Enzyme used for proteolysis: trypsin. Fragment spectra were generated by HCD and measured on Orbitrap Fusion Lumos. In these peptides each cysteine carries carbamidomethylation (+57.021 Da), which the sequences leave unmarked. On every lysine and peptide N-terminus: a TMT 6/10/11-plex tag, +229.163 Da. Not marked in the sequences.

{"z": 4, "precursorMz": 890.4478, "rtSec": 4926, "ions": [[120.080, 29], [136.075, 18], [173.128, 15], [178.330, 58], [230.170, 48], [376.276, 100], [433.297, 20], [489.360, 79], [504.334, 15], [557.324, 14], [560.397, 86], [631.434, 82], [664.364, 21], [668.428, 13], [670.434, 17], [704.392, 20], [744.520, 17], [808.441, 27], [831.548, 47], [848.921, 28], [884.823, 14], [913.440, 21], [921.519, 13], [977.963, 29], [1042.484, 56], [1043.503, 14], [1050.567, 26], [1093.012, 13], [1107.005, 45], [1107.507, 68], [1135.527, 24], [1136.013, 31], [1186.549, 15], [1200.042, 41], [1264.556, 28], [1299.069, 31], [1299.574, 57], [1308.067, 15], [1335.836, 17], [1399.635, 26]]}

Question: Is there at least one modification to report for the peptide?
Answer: None.

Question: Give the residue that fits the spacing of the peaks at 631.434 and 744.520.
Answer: Between the peaks lies a gap of 113.086, matching leucine or isoleucine (L/I), for which the residue mass is 113.084.

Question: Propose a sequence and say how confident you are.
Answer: GLSASYLEPDRYDEEEEGEESISLAAIK 99%

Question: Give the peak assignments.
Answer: y1 376.276, y2 489.360, y3 560.397, y4 631.434, y5 744.520, y6 831.548, b6 808.441, b7 921.519, b8 1050.567, b13^2 848.921, b14^2 913.440, b15^2 977.963, b16^2 1042.484, b17^2 1107.005, b18^2 1135.527, b19^2 1200.042, b20^2 1264.556, b21^2 1308.067, b21-H2O^2 1299.069, b21-NH3^2 1299.574, b23-NH3^2 1399.635, immonium Y 136.075, cleaved tag 230.170, b17^2+i 1107.507

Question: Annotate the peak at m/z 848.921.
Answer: m/z 848.921 is due to b13^2, that is, the first 13 residues (GLSASYLEPDRYD), charge 2+.

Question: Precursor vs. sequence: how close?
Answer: The error is -1.3 ppm relative to the theoretical m/z of 890.4489.

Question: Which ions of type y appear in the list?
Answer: y1, y2, y3, y4, y5 and y6.